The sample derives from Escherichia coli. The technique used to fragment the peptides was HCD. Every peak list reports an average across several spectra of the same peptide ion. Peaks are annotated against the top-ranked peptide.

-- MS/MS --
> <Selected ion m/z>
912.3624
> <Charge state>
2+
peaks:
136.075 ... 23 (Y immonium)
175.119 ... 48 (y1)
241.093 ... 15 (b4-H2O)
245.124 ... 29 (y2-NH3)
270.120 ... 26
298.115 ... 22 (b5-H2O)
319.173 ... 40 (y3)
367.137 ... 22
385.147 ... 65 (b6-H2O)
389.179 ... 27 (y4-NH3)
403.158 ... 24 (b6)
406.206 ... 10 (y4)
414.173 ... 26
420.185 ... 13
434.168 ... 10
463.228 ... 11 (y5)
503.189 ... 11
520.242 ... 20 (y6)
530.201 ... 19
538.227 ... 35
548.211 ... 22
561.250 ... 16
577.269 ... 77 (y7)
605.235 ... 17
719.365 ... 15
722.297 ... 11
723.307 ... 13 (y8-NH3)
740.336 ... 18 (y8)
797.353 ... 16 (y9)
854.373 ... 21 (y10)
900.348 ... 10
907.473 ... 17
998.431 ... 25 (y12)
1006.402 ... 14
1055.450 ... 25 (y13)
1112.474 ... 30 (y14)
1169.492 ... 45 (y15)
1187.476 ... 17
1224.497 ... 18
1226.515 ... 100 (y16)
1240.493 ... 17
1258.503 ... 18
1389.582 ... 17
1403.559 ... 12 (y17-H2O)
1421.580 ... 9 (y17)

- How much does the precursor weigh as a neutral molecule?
  1822.710 Da [(m/z − 1.00728) × 2].

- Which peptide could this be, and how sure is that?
  GGSGGSY(diox)GGGGSGGGYGGGSGSR [near certain, 99%]

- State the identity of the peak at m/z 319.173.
  m/z: 319.173 | Ion: y3 | Description: the last 3 residues (GSR), charge 1+

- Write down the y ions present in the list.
  y1, y3, y4, y5, y6, y7, y8, y9, y10, y12, y13, y14, y15, y16 and y17.